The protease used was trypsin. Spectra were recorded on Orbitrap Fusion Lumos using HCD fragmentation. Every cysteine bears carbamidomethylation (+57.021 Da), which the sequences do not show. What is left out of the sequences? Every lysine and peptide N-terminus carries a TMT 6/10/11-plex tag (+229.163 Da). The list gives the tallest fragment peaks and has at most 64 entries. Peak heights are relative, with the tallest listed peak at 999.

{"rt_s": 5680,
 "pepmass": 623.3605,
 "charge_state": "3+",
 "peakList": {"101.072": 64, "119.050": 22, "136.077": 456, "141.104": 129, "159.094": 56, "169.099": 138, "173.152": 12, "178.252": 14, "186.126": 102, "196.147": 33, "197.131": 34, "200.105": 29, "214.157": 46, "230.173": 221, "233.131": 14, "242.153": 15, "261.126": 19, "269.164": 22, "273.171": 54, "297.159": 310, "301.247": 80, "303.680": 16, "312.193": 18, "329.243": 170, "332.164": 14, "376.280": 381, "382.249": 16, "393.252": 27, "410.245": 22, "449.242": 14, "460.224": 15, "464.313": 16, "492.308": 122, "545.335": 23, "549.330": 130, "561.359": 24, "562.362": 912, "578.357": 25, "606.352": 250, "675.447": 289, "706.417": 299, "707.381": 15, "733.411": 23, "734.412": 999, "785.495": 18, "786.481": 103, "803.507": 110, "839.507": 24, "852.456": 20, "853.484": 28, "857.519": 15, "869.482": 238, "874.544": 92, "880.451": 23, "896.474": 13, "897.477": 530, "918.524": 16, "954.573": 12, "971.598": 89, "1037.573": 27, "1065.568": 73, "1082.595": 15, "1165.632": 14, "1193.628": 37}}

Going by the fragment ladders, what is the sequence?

The precursor has m/z 623.3605 and charge 3+, which gives a neutral mass of 1867.060 Da.

y ions in order from the C-terminus, measured from water plus a proton (19.018):
y1 376.280: +357.262 = K(+229.16)
y2 562.362: +186.082 = W
y3 675.447: +113.085 = L/I
y4 803.507: +128.060 = Q
y5 874.544: +71.037 = A
y6 971.598: +97.054 = P
From the end of the y ladder to the whole peptide (MH+): 896.47 = a stretch of undetermined residues

From the N-terminus, the b series, with one proton (1.007) as its origin:
b1 329.243: +328.236 = V with the terminal +229.16
b2 492.308: +163.065 = Y
b3 549.330: +57.022 = G
b4 606.352: +57.022 = G
b5 734.412: +128.060 = Q
b6 897.477: +163.065 = Y
b8 1065.568: +168.091 = tentatively A + P, order unknown
b9 1193.628: +128.060 = Q
Remaining mass between the last b ion and MH+ - H2O: 656.43 = a stretch of undetermined residues

The match is the peptide VYGGQYPAQIWK. Its calculated mass is 1867.040 Da. The ladders do not distinguish L from I.

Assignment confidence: firm, 99%
Labelled peaks:
- Q immonium, 101.072
- Y immonium, 136.077
- internal PA-CO, 141.104
- W immonium, 159.094
- internal PA, 169.099
- internal AQ, 200.105
- internal QI-CO, 214.157
- cleaved tag, 230.173
- internal YP-CO, 233.131
- internal QI, 242.153
- internal YP, 261.126
- y2-NH3++, 273.171
- internal PAQ, 297.159
- a1, 301.247
- b1, 329.243
- internal YPA, 332.164
- y1, 376.280
- internal PAQI, 410.245
- internal QYPA, 460.224
- a2, 464.313
- b2, 492.308
- y2-NH3, 545.335
- b3, 549.330
- y2, 562.362
- a4, 578.357
- b4, 606.352
- y3, 675.447
- a5, 706.417
- b5, 734.412
- y4-H2O, 785.495
- y4-NH3, 786.481
- y4, 803.507
- y5-NH3, 857.519
- a6, 869.482
- y5, 874.544
- b6-NH3, 880.451
- b6, 897.477
- y6-NH3, 954.573
- y6, 971.598
- a8, 1037.573
- b8, 1065.568
- a9, 1165.632
- b9, 1193.628